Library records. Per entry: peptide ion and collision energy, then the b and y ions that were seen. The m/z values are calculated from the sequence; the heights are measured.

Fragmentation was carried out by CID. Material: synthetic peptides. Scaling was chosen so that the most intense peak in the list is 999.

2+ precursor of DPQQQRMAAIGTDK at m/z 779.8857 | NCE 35
(420.209,30) y4
(533.293,20) y5
(604.330,20) y6
(649.320,20) b12 2+
(673.846,20) y12 2+
(722.372,999) y13 2+
(753.364,10) b6
(1026.479,10) b9
(1139.563,40) b10
(1412.659,10) b13

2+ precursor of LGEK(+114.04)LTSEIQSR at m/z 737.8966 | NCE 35
(262.151,90) y2
(300.155,10) b3
(390.210,230) y3
(410.712,20) y7 2+
(467.254,40) y8 2+
(486.753,10) b8 2+
(503.294,320) y4
(542.293,290) b4
(543.295,50) b9 2+
(588.323,260) y9 2+
(607.325,10) b10 2+
(632.336,210) y5
(652.844,100) y10 2+
(655.377,569) b5
(681.355,689) y11 2+
(719.368,599) y6
(756.425,210) b6
(820.416,999) y7
(843.457,90) b7
(933.500,639) y8
(972.500,160) b8
(1085.584,180) b9
(1175.638,40) y9
(1213.642,130) b10
(1300.674,40) b11

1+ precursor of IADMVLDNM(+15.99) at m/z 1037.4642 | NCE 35
(300.155,20) b3
(395.123,90) y3
(431.196,40) b4
(508.207,999) y4
(530.264,480) b5
(607.276,240) y5
(643.348,629) b6
(738.316,210) y6
(758.375,829) b7
(853.343,350) y7
(872.418,919) b8
(924.380,40) y8

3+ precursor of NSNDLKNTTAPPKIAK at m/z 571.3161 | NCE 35
(202.082,110) b2
(218.150,30) y2
(230.168,10) y4 2+
(316.125,10) b3
(327.221,280) y6 2+
(331.234,30) y3
(336.669,10) b6 2+
(362.739,80) y7 2+
(413.263,180) y8 2+
(431.152,40) b4
(444.215,130) b8 2+
(459.329,60) y4
(463.787,110) y9 2+
(494.738,110) b9 2+
(520.809,460) y10 2+
(530.257,140) b10 2+
(544.236,210) b5
(556.382,270) y5
(578.783,40) b11 2+
(584.856,40) y11 2+
(627.310,60) b12 2+
(641.398,230) y12 2+
(653.434,869) y6
(672.331,80) b6
(691.357,150) b13 2+
(698.912,470) y13 2+
(724.472,390) y7
(747.899,120) b14 2+
(755.933,999) y14 2+
(783.418,140) b15 2+
(786.374,50) b7
(799.449,270) y15 2+
(825.519,190) y8
(887.422,20) b8
(926.567,30) y9
(988.469,20) b9
(1040.610,20) y10
(1059.506,60) b10

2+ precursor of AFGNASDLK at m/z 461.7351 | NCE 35
(147.113,30) y1
(219.113,230) b2
(260.197,160) y2
(276.134,40) b3
(375.224,40) y3
(390.177,50) b4
(426.217,150) y8 2+
(533.293,100) y5
(647.336,80) y6
(663.273,130) b7
(704.357,999) y7
(776.357,30) b8
(851.426,10) y8

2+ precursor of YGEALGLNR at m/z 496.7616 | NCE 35
(175.119,20) y1
(221.092,130) b2
(286.679,20) y5 2+
(289.162,120) y2
(322.198,20) y6 2+
(350.135,160) b3
(386.719,20) y7 2+
(402.246,110) y3
(415.230,20) y8 2+
(421.172,240) b4
(459.267,999) y4
(534.256,290) b5
(572.352,400) y5
(591.277,70) b6
(643.389,310) y6
(704.361,50) b7
(772.431,110) y7
(818.404,10) b8
(829.453,80) y8